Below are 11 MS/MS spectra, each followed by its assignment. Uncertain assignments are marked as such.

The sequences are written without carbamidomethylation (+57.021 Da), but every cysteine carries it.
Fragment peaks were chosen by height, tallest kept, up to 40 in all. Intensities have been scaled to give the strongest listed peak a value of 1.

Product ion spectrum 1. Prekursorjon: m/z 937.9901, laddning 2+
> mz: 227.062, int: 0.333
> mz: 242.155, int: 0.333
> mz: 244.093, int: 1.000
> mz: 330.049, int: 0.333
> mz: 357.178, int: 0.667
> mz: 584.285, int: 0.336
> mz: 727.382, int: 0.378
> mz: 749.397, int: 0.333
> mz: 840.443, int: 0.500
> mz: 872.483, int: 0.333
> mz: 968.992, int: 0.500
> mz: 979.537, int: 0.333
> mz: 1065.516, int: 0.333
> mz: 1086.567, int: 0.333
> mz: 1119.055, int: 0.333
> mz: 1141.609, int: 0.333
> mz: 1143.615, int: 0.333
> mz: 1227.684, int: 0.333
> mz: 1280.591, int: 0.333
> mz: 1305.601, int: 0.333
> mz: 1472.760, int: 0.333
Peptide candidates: {"QDILLLDGAM(ox)ATELEAR": "tentative, 60%"}
What each peak is: 227.06 = b_2-NH3+, 244.09 = b_2+, 357.18 = b_3+, 1086.57 = b_10+

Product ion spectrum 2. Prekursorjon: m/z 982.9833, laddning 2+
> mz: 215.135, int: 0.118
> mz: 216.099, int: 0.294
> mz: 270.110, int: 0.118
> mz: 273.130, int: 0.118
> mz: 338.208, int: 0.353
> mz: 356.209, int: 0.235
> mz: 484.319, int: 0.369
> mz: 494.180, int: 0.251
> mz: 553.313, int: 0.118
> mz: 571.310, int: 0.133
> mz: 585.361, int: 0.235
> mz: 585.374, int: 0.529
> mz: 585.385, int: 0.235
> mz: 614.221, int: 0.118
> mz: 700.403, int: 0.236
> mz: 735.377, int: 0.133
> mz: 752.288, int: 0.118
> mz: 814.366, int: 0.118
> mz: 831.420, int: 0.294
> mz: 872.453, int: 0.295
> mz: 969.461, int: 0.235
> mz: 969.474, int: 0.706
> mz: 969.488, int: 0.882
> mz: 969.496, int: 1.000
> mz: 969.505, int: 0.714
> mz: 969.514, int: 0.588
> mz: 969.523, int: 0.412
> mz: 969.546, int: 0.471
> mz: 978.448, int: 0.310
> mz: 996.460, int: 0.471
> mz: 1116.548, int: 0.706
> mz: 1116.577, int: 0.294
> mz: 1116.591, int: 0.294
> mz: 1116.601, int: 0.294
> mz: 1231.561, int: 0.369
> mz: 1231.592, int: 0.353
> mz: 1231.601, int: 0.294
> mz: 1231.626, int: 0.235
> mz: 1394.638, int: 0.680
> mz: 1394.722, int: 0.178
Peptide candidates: {"ELLSQYDFPGDDTPIVR": "confident, 99%"}
What each peak is: 215.14 = a_2+, 270.11 = internal-PGD, 338.21 = b_3-H2O+, 484.32 = y_4+, 571.31 = b_5+, 585.37 = y_5+, 700.40 = y_6+, 872.45 = y_8+, 969.50 = y_9+, 978.45 = b_8-H2O+, 996.46 = b_8+, 1116.58 = y_10+, 1231.59 = y_11+, 1394.64 = y_12+

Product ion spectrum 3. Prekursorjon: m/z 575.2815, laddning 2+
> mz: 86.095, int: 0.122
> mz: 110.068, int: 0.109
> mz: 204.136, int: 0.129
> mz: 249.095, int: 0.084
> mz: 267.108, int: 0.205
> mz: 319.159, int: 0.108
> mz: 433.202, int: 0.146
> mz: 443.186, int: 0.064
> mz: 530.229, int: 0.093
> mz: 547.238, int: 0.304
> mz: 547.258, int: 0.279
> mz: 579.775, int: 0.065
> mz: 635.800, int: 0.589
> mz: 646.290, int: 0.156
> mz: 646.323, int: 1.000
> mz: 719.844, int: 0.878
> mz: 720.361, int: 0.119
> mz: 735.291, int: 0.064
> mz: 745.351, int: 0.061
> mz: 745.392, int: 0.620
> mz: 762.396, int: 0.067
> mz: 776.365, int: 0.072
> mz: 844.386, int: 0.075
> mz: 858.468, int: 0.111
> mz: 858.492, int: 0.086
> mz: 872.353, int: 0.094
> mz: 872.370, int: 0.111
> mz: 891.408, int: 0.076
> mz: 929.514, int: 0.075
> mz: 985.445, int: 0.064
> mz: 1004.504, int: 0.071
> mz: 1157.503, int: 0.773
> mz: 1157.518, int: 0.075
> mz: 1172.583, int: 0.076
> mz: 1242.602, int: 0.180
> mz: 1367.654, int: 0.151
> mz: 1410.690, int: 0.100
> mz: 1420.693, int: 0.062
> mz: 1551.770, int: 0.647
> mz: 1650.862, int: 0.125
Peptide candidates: {"GNFDLEGLER": "tentative, 60%"}
What each peak is: 86.10 = imm. L/I, 530.23 = b_5-NH3+, 547.26 = b_5+

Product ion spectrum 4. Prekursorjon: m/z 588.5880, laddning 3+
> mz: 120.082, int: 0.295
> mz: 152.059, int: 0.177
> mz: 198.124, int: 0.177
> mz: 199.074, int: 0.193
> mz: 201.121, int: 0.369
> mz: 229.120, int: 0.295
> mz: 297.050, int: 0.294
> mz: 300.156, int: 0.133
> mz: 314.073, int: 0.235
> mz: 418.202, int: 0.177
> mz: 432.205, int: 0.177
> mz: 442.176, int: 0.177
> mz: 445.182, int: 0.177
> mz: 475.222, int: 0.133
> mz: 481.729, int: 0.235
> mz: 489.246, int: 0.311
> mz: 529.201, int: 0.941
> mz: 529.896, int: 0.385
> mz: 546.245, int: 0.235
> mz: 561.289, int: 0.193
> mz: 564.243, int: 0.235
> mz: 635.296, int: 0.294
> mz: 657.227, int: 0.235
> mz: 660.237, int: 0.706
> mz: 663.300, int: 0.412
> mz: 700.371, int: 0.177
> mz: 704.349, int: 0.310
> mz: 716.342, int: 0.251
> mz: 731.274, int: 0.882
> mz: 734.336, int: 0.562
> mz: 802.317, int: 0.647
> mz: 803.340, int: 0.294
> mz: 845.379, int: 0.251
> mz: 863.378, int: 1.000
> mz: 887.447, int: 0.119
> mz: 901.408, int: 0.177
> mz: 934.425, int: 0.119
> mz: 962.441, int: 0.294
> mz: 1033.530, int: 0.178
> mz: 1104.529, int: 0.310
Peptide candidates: {"VETDFAAEVAAMSKQS(ph)": "leaning, 75%", "VETDFAAEVAAMS(ph)KQS": "doubtful, 25%"}
What each peak is (first sequence): 120.08 = imm. F, 201.12 = a_2+, 229.12 = b_2+, 297.05 = y_2-NH3+, 300.16 = internal-AEV, 314.07 = y_2+, 442.18 = y_3+, 529.20 = y_4+, 660.24 = y_5+, 663.30 = b_6+, 704.35 = y_7-H3PO4+, 731.27 = y_6+, 734.34 = b_7+, 802.32 = y_7+, 845.38 = b_8-H2O+, 863.38 = b_8+, 962.44 = b_9+, 1104.53 = b_11+

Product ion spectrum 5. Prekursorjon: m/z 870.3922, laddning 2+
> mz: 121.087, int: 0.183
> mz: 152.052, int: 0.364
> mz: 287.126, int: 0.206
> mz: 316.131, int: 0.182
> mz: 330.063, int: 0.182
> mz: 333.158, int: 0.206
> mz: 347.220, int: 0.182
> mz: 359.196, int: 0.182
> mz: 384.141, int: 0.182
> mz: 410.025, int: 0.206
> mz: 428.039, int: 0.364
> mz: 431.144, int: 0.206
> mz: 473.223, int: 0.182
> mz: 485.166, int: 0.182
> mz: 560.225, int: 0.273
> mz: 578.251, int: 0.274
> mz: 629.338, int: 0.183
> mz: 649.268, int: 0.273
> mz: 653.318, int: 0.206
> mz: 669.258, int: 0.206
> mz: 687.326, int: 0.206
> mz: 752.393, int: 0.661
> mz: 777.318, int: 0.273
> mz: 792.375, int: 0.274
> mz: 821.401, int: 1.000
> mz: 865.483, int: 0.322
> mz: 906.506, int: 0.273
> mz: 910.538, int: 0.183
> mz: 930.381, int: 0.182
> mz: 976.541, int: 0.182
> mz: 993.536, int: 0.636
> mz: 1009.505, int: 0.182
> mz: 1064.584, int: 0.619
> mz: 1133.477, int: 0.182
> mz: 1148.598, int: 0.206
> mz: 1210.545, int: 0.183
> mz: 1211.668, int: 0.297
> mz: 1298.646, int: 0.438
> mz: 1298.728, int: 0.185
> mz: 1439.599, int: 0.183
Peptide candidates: {"MTES(ph)FAQLFEESLK": "doubtful, 35%", "MT(ph)ESFAQLFEESLK": "doubtful, 20%"}
What each peak is (first sequence): 649.27 = b_6-H3PO4+, 752.39 = y_6+, 777.32 = b_7-H3PO4+, 821.40 = precursor-H3PO4++, 865.48 = y_7+, 993.54 = y_8+

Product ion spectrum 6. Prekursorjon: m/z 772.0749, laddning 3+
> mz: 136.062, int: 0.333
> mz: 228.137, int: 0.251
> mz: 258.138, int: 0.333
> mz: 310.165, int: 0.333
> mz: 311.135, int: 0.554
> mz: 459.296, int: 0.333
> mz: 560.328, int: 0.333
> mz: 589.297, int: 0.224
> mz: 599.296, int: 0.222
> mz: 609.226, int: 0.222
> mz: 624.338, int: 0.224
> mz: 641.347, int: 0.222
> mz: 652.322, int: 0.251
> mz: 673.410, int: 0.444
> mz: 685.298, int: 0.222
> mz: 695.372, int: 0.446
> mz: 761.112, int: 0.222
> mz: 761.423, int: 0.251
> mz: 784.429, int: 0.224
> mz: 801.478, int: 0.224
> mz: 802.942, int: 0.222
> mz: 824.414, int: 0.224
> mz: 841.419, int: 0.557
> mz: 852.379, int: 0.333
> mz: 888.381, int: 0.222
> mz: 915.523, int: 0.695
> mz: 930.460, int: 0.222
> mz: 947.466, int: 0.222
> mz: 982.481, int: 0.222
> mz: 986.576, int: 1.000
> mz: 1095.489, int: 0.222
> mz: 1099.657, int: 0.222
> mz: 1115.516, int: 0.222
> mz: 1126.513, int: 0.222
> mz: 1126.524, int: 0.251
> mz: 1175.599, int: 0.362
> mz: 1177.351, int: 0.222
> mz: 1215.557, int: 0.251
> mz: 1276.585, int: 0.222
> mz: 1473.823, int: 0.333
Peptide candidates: {"QQAVNQTATSDALANQLTALQK": "fairly confident, 90%"}
What each peak is: 311.14 = b_3-NH3+, 459.30 = y_4+, 801.48 = y_7+, 841.42 = b_8+, 915.52 = y_8+, 986.58 = y_9+, 1099.66 = y_10+, 1126.51 = b_11-H2O+, 1215.56 = b_12+

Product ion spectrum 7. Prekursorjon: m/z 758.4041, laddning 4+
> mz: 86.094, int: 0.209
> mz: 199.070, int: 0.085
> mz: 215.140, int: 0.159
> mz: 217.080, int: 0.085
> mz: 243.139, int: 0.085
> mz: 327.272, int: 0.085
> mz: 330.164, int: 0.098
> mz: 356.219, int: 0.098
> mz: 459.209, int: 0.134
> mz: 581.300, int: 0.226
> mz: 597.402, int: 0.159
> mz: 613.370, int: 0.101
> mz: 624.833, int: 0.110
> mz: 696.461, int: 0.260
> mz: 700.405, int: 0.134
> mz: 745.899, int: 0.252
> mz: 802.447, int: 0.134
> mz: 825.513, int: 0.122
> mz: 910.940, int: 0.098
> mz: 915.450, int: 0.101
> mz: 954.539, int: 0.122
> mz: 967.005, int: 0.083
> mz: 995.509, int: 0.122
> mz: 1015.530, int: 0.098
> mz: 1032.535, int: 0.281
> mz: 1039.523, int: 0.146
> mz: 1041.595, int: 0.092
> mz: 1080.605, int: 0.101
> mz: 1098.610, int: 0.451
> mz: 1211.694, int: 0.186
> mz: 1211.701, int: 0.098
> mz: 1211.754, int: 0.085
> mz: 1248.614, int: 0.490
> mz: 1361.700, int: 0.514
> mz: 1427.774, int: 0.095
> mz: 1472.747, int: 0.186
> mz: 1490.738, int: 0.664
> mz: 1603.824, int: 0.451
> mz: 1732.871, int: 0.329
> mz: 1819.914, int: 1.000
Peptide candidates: {"KLIELVEESGISELEISEGEESVRISR": "confident, 99%"}
What each peak is: 86.09 = imm. L/I, 327.27 = a_3+, 330.16 = internal-ISE, 356.22 = internal-LIE, 459.21 = internal-SELE, 581.30 = y_10++, 597.40 = b_5+, 613.37 = y_5-NH3+, 696.46 = b_6+, 700.41 = y_6-NH3+, 825.51 = b_7+, 954.54 = b_8+, 967.01 = y_17++, 995.51 = y_18++, 1015.53 = y_9-NH3+, 1032.54 = y_9+, 1041.60 = b_9+, 1080.61 = b_10-H2O+, 1098.61 = b_10+, 1211.69 = b_11+, 1248.61 = y_11+, 1361.70 = y_12+, 1427.77 = b_13+, 1472.75 = y_13-H2O+, 1490.74 = y_13+, 1603.82 = y_14+, 1732.87 = y_15+, 1819.91 = y_16+

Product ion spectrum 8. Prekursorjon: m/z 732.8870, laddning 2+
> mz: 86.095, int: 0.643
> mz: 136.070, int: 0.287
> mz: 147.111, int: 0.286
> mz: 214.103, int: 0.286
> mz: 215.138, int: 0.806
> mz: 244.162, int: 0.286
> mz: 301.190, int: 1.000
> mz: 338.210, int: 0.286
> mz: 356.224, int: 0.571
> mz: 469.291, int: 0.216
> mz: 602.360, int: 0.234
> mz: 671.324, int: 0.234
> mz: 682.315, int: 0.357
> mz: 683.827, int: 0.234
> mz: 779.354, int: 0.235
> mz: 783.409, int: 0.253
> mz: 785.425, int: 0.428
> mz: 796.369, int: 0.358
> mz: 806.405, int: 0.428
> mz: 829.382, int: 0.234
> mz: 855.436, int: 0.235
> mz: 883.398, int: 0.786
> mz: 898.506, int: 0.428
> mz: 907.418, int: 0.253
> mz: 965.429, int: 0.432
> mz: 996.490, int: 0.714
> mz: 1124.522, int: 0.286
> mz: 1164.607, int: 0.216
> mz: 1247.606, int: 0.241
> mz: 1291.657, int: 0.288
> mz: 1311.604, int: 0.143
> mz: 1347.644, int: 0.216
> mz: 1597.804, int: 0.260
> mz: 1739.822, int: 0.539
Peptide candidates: {"ELLLLSNST(ph)LPGK": "doubtful, 35%", "ELLLLSNS(ph)TLPGK": "doubtful, 30%", "ELLLLS(ph)NSTLPGK": "doubtful, 20%"}
What each peak is (first sequence): 86.10 = imm. L/I, 147.11 = y_1+, 215.14 = a_2+, 301.19 = y_3+, 338.21 = b_3-H2O+, 356.22 = b_3+, 682.32 = y_6+, 779.35 = y_7-NH3+, 785.43 = y_8-H3PO4+, 796.37 = y_7+, 883.40 = y_8+, 898.51 = y_9-H3PO4+, 996.49 = y_9+, 1164.61 = b_10+

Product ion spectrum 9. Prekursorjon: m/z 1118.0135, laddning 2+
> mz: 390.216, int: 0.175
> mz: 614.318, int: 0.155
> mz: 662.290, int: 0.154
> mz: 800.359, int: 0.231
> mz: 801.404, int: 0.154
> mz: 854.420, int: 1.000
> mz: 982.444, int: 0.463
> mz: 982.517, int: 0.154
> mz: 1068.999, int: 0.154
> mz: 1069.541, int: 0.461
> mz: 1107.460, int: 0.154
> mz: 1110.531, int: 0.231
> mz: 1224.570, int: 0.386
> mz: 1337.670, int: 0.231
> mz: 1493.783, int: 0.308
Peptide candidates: {"GTVSTES(ph)GVLNQQPYGFNTR": "tentative, 40%", "GTVS(ph)TESGVLNQQPYGFNTR": "doubtful, 20%", "GTVST(ph)ESGVLNQQPYGFNTR": "doubtful, 15%", "GT(ph)VSTESGVLNQQPYGFNTR": "doubtful, 10%"}
What each peak is (first sequence): 390.22 = y_3+, 854.42 = y_7+, 1069.00 = precursor-H3PO4++, 1107.46 = b_11-H2O+, 1110.53 = y_9+, 1224.57 = y_10+, 1337.67 = y_11+, 1493.78 = y_13+

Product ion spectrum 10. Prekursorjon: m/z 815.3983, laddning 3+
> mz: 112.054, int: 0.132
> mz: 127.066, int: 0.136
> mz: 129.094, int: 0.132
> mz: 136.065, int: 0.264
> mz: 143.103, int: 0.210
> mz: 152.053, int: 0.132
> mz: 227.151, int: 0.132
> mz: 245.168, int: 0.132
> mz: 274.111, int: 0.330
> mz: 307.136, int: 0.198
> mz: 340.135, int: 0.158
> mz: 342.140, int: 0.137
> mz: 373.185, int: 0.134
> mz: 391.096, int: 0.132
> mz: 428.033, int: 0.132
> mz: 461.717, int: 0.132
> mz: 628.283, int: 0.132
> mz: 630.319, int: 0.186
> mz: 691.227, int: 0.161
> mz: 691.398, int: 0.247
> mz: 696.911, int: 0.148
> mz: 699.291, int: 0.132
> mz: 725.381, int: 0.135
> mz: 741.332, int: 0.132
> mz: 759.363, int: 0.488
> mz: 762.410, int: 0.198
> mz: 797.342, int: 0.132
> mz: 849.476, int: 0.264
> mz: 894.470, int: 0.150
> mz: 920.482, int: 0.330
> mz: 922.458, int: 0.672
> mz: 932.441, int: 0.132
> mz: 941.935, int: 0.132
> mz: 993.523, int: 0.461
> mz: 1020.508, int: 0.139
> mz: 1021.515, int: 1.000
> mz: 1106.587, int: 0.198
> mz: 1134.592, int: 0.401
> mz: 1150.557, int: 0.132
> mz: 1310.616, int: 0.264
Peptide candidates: {"REWSSLYVICDDASAASLLCK": "fairly confident, 90%"}
What each peak is: 461.72 = b_7++, 628.28 = b_5-H2O+, 759.36 = b_6+, 762.41 = y_7+, 920.48 = y_9+, 922.46 = b_7+, 1021.52 = b_8+, 1134.59 = b_9+, 1150.56 = y_11+

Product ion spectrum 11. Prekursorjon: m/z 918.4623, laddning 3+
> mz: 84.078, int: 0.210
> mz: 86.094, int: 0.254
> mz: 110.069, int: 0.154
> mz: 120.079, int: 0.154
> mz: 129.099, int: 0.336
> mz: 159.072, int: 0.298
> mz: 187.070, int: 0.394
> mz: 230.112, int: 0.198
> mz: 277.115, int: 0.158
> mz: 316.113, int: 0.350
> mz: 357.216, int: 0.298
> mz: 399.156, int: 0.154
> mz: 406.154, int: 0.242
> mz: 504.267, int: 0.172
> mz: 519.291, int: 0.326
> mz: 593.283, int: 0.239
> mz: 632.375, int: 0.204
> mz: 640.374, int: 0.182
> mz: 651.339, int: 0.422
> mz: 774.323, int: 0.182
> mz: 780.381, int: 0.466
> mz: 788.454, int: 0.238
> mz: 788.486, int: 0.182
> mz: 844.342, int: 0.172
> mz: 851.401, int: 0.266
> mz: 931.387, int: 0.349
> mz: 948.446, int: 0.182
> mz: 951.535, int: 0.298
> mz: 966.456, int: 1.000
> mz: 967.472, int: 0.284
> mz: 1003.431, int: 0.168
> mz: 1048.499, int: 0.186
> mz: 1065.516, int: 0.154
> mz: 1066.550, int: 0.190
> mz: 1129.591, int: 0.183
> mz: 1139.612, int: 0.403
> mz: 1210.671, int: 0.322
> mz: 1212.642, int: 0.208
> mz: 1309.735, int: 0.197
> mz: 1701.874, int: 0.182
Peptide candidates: {"NIVELAIEAGCNCVASTYGVLASVSR": "fairly confident, 90%"}
What each peak is: 86.09 = imm. L/I, 357.22 = y_7-H2O++, 519.29 = y_5+, 632.38 = y_6+, 640.37 = b_6+, 788.45 = y_8+, 951.54 = y_9+, 1048.50 = y_20-H2O++, 1139.61 = y_11+, 1210.67 = y_12+, 1309.74 = y_13+

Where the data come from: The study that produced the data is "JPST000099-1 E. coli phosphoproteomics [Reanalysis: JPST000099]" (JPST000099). The sample was prepared from Escherichia coli. The enzyme used for digestion was trypsin. Acquisition was done on TripleTOF 5600.